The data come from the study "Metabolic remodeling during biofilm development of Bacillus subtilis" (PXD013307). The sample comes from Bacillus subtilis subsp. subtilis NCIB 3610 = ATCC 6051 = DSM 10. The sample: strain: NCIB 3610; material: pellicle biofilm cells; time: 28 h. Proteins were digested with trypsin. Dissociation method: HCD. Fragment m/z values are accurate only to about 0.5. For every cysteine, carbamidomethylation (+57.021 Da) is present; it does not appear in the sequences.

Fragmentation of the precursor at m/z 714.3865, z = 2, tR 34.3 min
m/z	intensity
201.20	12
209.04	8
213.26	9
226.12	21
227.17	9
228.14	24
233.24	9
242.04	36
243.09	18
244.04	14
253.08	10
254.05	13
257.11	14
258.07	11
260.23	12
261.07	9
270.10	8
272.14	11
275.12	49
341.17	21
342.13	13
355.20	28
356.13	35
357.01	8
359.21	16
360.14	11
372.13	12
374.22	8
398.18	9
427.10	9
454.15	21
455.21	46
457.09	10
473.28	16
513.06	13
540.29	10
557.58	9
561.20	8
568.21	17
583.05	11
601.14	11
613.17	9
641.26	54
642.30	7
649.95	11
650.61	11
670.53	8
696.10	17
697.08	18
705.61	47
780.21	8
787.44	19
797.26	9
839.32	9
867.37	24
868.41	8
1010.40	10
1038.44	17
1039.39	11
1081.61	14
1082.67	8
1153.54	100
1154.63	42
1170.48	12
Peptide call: [Gln->pyro-Glu]-QLFIRPEGNDKK [90%]
Monoisotopic mass: 1426.7569 Da
Error: +1.1 ppm
Matched intensity: 37%
Cleavages seen: 5 of 11
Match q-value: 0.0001
Organism: Bacillus subtilis
Assignments: 1153.54 b10; 641.26 b5; 275.12 y2; 705.61 prec-H2O^2; 1154.63 b10 13C; 867.37 b7; 787.44 y7; 1038.44 b9; 257.11 y2-H2O; 372.13 b3; 1039.39 b9 13C; 868.41 b7 13C; 561.20 y5; 642.30 b5 13C